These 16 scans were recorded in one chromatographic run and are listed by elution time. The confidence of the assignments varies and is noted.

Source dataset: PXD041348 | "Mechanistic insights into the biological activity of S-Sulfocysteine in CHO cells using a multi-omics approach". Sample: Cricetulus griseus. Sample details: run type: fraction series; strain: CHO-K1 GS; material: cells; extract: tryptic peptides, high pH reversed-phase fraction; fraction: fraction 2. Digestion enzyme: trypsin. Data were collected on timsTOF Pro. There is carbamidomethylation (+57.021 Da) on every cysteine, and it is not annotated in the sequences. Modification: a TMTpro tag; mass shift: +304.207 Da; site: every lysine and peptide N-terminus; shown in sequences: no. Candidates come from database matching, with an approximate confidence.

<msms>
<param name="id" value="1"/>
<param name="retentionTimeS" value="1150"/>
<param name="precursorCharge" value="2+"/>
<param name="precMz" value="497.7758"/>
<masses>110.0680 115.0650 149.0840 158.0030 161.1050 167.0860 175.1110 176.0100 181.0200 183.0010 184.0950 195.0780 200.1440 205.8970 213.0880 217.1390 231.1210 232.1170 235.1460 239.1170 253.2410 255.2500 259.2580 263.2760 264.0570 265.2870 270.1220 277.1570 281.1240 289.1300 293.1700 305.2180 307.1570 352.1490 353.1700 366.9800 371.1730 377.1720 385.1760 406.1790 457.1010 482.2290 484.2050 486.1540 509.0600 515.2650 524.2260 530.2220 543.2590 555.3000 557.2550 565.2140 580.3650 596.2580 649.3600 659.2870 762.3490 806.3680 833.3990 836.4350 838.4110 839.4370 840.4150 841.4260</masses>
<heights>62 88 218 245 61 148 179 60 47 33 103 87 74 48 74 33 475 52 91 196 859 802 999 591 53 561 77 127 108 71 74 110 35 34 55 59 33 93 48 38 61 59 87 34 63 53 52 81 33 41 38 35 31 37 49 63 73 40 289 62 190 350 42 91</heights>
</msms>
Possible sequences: not identified
Neutral mass: 993.537 Da

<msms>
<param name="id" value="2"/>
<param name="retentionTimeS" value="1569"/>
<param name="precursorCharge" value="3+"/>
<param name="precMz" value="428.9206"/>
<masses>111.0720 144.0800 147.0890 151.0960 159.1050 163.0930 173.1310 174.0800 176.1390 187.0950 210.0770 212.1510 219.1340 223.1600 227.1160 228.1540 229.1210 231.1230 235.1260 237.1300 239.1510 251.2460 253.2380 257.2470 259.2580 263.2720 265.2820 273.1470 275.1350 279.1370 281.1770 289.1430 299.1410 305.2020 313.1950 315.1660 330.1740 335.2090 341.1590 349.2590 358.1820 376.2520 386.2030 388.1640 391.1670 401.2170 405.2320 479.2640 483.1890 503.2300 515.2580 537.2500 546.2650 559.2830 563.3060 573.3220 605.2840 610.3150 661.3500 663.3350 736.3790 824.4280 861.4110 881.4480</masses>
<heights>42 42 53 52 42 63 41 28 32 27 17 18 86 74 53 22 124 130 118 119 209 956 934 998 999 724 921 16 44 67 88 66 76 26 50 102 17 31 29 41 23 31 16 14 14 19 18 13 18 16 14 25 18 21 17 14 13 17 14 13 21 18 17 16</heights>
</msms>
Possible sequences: no confident match
Neutral mass: 1283.740 Da

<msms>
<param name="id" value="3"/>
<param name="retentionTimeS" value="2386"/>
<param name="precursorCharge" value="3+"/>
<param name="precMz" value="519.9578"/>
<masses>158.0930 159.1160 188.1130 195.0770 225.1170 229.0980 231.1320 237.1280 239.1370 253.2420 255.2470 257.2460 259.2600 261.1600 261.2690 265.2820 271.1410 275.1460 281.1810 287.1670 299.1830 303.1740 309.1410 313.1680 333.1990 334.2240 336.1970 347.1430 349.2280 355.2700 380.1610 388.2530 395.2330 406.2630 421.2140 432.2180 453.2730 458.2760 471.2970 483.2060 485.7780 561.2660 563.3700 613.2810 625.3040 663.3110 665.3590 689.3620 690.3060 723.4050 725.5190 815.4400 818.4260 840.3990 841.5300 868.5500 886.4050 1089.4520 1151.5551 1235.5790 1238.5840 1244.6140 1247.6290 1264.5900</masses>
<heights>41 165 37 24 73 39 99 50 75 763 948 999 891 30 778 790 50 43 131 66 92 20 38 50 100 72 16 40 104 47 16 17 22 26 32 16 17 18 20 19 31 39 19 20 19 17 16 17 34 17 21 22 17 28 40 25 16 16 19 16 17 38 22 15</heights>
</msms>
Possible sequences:
* KMEEEQR (confidence 55%)
Neutral mass: 1556.852 Da
Identified fragments: 303.1740 y(2); 432.2180 y(3); 561.2660 y(4); 690.3060 y(5); 868.5500 b(2); 158.0930 y(1)-NH3

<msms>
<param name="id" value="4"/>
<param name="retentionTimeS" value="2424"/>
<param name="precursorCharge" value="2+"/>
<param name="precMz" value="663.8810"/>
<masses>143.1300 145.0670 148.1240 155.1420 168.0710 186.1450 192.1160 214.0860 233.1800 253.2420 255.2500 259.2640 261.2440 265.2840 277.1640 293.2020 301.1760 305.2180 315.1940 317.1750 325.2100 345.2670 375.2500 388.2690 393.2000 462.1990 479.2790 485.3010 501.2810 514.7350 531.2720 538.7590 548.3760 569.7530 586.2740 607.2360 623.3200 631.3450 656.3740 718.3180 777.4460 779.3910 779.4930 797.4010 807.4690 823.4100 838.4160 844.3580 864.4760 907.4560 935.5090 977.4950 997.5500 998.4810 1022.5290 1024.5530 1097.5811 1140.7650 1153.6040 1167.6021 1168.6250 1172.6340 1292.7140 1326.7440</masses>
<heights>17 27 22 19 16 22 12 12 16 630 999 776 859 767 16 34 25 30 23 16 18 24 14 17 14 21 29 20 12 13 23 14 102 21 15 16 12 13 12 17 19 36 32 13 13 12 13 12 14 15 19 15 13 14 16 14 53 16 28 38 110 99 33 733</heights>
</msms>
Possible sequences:
* SSADNPK (confidence 30%)
Neutral mass: 1325.747 Da
Identified fragments: 548.3760 y(2); 777.4460 y(4); 935.5090 y(6); 479.2790 b(2); 779.3910 b(5); 305.2180 intact tag

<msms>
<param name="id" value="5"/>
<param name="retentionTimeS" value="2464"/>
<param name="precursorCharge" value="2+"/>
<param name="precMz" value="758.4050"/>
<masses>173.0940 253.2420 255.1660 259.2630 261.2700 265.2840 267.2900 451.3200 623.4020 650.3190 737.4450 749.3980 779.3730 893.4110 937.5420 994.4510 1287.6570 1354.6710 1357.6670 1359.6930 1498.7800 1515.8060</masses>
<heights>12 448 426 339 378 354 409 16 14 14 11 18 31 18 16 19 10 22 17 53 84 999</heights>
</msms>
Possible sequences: unassigned
Neutral mass: 1514.795 Da

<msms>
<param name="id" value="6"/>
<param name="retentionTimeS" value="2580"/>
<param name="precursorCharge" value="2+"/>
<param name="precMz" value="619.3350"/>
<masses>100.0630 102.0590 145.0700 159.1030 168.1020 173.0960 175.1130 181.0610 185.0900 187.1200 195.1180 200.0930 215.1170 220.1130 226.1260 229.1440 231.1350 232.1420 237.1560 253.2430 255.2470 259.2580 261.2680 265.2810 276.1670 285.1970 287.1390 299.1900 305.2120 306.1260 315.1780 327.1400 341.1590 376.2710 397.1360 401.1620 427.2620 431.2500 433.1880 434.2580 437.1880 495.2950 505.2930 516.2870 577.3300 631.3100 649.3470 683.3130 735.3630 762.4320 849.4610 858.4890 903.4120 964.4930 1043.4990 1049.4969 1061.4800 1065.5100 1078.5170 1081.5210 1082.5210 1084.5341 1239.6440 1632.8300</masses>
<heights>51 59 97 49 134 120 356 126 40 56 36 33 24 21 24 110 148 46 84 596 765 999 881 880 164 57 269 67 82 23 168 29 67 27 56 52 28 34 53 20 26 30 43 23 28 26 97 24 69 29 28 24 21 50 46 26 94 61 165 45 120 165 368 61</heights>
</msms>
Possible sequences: unassigned
Neutral mass: 1236.655 Da

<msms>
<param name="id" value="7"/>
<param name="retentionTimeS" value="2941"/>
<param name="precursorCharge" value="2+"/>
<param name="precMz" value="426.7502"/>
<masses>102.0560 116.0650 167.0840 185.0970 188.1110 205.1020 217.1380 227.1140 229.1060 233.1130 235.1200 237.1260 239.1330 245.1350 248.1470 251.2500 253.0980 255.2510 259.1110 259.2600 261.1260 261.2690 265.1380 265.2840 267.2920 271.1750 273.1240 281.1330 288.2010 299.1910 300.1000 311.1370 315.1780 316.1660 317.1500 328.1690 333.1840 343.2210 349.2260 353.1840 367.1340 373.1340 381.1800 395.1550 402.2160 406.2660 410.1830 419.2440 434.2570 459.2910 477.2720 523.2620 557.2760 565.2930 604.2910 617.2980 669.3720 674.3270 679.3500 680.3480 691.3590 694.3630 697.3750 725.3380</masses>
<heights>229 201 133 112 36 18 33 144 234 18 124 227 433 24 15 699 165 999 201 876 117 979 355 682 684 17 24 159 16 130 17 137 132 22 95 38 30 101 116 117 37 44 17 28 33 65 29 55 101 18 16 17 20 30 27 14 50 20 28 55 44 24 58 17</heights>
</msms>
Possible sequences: unassigned
Neutral mass: 851.486 Da

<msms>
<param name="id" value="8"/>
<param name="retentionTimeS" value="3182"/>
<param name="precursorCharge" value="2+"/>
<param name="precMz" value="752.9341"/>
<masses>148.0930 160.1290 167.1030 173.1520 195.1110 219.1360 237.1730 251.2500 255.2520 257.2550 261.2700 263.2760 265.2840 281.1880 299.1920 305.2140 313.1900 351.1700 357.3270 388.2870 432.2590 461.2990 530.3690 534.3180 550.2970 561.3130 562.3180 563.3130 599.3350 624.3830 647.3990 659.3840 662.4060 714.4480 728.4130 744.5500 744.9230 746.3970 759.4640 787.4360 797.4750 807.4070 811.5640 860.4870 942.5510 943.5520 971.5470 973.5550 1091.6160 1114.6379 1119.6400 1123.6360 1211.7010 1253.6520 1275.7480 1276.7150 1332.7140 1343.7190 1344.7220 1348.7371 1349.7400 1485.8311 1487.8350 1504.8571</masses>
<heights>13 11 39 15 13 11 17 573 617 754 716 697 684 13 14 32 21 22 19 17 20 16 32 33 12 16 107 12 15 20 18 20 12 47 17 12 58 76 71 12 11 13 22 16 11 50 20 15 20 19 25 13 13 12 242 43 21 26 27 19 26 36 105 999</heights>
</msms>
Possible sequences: not identified
Neutral mass: 1503.854 Da

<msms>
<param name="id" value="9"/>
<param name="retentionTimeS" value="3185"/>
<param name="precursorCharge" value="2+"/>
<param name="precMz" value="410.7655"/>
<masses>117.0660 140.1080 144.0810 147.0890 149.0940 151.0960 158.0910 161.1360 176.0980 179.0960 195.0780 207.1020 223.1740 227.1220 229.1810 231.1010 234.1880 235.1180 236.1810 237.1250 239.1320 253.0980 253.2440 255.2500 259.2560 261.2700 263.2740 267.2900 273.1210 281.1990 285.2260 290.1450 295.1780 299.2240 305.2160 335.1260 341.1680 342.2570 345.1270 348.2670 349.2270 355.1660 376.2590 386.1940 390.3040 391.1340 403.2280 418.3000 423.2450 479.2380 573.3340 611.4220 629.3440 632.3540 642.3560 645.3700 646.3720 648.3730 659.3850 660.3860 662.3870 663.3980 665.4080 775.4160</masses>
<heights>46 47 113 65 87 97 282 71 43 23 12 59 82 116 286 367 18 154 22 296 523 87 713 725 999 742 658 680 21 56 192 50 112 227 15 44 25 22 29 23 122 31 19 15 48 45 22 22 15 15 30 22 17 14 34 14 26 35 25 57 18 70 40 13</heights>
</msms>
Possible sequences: unidentified
Neutral mass: 819.516 Da

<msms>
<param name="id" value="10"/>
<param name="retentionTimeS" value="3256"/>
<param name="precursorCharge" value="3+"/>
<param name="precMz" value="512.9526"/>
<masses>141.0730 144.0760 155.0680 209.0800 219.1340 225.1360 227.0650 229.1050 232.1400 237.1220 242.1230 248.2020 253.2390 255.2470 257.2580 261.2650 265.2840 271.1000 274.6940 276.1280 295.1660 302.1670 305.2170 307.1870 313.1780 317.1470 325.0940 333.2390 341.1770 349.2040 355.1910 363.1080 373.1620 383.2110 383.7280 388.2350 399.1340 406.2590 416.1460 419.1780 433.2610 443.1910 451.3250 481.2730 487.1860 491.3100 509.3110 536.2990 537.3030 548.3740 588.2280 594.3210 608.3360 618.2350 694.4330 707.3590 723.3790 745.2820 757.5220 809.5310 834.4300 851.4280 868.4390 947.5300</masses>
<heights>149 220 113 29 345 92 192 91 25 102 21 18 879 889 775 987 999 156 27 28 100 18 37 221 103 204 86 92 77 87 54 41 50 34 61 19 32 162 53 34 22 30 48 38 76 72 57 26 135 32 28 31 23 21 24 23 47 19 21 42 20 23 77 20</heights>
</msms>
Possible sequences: no reliable match
Neutral mass: 1535.836 Da

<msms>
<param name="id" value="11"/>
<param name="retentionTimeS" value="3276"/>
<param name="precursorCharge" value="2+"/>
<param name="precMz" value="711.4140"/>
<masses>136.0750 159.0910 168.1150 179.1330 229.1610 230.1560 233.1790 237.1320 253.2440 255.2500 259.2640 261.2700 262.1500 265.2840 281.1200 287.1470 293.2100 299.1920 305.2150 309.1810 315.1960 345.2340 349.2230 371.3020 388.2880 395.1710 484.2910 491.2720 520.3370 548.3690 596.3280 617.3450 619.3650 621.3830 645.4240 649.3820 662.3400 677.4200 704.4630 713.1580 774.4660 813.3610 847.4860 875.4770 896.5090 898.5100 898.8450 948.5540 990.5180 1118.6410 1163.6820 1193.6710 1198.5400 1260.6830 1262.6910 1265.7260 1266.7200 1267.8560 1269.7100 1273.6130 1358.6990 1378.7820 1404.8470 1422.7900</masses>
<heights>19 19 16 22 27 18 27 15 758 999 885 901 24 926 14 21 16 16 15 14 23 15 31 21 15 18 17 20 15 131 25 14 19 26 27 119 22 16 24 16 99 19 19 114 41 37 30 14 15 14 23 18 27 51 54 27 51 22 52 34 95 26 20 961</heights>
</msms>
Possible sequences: not identified
Neutral mass: 1420.813 Da

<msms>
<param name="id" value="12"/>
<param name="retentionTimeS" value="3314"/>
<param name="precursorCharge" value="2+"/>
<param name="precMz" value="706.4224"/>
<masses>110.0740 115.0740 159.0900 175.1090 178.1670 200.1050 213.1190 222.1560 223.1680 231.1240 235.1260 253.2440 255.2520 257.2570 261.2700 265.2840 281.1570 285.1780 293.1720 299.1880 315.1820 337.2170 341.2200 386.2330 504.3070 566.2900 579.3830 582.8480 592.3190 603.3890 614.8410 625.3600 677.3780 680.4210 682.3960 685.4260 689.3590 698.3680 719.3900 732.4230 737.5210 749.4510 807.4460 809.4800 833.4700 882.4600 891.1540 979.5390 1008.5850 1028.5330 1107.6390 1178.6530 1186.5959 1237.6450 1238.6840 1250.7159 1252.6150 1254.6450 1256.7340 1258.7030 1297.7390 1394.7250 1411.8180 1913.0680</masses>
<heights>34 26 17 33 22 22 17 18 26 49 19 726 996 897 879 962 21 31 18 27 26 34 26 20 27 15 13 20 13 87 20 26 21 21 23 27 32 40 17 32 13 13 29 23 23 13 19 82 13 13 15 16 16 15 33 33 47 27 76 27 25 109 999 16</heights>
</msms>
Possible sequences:
* GAAVETQK (confidence 30%)
Neutral mass: 1410.830 Da
Identified fragments: 579.3830 y(2); 680.4210 y(3); 809.4800 y(4); 504.3070 b(3); 603.3890 b(4); 732.4230 b(5); 833.4700 b(6)

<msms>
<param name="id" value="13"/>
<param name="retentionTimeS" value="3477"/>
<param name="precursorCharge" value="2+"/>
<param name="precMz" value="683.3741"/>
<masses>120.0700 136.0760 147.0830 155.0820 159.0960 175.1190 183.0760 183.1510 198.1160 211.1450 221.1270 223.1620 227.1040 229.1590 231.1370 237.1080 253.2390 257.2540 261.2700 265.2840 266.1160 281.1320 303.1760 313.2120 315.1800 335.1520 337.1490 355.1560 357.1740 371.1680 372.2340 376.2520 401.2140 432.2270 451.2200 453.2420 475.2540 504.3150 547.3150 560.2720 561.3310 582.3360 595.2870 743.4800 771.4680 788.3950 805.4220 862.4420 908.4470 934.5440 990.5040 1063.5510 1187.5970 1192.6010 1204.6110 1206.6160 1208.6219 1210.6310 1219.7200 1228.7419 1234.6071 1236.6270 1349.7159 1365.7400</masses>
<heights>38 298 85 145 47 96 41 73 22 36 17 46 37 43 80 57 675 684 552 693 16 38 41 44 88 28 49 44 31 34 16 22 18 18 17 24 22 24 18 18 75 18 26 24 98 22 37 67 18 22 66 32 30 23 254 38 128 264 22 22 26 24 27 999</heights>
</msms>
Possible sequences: no reliable match
Neutral mass: 1364.734 Da

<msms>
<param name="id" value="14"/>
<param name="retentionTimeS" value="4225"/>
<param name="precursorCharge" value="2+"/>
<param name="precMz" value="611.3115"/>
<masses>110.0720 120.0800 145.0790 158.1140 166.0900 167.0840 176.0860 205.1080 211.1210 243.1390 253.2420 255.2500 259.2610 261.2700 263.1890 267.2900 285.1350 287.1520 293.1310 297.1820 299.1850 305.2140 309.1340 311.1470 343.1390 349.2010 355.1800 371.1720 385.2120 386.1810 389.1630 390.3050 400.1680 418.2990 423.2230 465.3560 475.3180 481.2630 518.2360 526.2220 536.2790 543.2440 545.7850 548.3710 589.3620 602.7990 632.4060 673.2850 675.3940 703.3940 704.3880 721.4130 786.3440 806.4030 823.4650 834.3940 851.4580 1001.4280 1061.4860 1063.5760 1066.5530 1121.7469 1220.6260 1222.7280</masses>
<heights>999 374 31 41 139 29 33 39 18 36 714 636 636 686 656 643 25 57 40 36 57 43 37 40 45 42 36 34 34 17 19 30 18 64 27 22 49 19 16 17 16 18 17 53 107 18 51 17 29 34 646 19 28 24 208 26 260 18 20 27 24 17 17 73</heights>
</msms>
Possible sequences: unidentified
Neutral mass: 1220.608 Da

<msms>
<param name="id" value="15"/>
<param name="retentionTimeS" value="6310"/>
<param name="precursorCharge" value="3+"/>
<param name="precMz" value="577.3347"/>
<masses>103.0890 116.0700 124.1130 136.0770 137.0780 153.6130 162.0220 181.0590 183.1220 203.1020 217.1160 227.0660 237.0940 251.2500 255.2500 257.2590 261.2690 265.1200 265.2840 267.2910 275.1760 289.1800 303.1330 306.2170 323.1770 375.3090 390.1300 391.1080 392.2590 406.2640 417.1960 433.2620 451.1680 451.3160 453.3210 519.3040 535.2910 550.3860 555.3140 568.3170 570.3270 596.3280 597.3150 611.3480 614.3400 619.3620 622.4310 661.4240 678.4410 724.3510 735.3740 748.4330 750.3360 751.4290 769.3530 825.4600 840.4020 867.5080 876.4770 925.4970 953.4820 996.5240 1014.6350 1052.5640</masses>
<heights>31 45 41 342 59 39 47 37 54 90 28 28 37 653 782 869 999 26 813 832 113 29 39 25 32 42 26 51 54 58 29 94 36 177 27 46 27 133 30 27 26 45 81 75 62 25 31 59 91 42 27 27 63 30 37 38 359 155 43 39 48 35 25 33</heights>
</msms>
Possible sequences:
* EYQDLVQVK (confidence 80%)
Neutral mass: 1728.982 Da
Identified fragments: 451.3160 y(1); 550.3860 y(2); 678.4410 y(3); 597.3150 b(2); 840.4020 b(4); 953.4820 b(5); 136.0770 Y immonium

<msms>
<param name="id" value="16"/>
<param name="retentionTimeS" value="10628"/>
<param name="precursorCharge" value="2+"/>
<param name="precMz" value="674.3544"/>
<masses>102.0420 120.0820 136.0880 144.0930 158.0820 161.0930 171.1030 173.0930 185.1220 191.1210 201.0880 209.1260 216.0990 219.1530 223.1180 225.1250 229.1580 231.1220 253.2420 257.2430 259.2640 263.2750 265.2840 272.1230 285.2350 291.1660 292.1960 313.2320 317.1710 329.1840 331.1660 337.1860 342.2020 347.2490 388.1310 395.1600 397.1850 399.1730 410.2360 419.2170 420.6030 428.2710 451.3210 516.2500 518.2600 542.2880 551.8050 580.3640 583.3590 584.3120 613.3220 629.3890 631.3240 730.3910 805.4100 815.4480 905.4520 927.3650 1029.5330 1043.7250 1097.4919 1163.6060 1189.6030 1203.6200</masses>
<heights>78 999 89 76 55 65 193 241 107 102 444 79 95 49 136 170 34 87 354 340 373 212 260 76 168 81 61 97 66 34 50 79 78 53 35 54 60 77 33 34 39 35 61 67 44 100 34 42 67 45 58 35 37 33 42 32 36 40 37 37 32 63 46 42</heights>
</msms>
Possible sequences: unassigned
Neutral mass: 1346.694 Da